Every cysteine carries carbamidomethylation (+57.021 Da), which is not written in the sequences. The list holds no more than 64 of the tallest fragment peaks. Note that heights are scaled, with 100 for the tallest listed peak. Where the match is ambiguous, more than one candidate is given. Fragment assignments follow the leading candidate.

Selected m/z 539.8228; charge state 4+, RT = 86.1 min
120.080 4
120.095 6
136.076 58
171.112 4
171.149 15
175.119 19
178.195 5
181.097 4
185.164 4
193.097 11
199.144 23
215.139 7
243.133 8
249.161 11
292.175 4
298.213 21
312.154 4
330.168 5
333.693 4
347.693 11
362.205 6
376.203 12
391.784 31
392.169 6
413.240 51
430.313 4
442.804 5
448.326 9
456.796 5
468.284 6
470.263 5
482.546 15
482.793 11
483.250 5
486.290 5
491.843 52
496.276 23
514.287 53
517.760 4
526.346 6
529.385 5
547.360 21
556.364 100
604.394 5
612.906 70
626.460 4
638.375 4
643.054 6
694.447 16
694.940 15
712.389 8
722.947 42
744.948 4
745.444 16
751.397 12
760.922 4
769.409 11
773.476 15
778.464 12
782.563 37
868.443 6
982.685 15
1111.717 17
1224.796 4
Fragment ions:
m/z 215.139: y2+ +VP
m/z 1111.717: y10+
m/z 556.364: y10++
m/z 1224.796: y11+ +L
m/z 612.906: y11++
m/z 694.447: y12++ +Y
m/z 722.947: y13++ +G
m/z 773.476: y14++ +T
m/z 712.389: b7+
m/z 769.409: b8+ +G
m/z 547.360: y10-H2O++
m/z 604.394: y11-NH3++
m/z 751.397: b8-H2O+
m/z 298.213: int. LAL
m/z 136.076: imm. Y
Rank 1: LPSDVVTGYLALR(me2)K(me2)ATSIVP
Est. probability: 0.35

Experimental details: The analysed material came from Mus musculus. Conditions of this sample: strain: C57BL/6; material: primary cortical neurons (embryonic, 7 days in vitro); medium: neurobasal medium with B27; extract: N-terminal peptide enrichment (TAILS); fraction: fraction 2. Enzyme: trypsin. Setup: LTQ Orbitrap, HCD.